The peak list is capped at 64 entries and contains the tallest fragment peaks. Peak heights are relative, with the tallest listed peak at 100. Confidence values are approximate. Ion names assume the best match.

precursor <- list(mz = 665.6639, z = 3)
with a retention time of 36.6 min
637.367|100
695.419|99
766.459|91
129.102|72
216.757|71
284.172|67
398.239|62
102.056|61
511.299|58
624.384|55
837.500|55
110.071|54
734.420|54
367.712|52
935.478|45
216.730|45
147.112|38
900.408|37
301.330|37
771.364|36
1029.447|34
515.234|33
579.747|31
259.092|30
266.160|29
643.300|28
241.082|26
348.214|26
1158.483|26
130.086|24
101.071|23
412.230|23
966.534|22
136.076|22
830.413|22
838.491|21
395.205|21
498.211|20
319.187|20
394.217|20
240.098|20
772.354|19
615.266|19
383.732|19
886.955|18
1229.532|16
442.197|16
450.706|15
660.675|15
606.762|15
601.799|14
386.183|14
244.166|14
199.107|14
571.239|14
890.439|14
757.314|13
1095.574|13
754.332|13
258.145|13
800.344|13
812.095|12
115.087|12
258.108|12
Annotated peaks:
147.112 → y1+ +K
284.172 → y2+ +H
412.230 → y3+ +Q
511.299 → y4+ +V
624.384 → y5+ +L
695.419 → y6+ +A
348.214 → y6++
766.459 → y7+ +A
383.732 → y7++
837.500 → y8+ +A
966.534 → y9+ +E
1095.574 → y10+ +E
258.145 → b2+ +KE
643.300 → b5+ +EQQ
771.364 → b6+ +Q
386.183 → b6++
900.408 → b7+ +E
450.706 → b7++
1029.447 → b8+ +E
515.234 → b8++
1158.483 → b9+ +E
579.747 → b9++
1229.532 → b10+ +A
615.266 → b10++
129.102 → y1-H2O+
130.086 → y1-NH3+
266.160 → y2-H2O+
394.217 → y3-H2O+
395.205 → y3-NH3+
498.211 → b4-NH3+
754.332 → b6-NH3+
442.197 → b7-NH3++
571.239 → b9-NH3++
606.762 → b10-NH3++
240.098 → internal-EQ-H2O
241.082 → internal-EE-H2O
258.108 → internal-EQ
259.092 → internal-EE
101.071 → imm. Q
102.056 → imm. E
110.071 → imm. H
Best candidate: KEEQQQEEEAAALVQHK (prob. 0.99)
Modified residues: none
Chemical formula: C83H135N25O32
Matched intensity: 65%
Bonds covered: 13 of 16
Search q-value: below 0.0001
Organism: Mus musculus
Neutral mass: 1993.970 Da
Residues whose order the peaks leave open: K1-E2, E3-Q5

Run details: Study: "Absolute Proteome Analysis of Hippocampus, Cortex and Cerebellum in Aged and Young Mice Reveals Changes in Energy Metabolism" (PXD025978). This one is from Mus musculus. Recorded for this sample: strain: C57BL/10J; extract: SDS lysate, MED FASP LysC and trypsin digest. Peptides were produced with trypsin as the protease. Fragmentation by HCD; spectra measured on Q Exactive HF.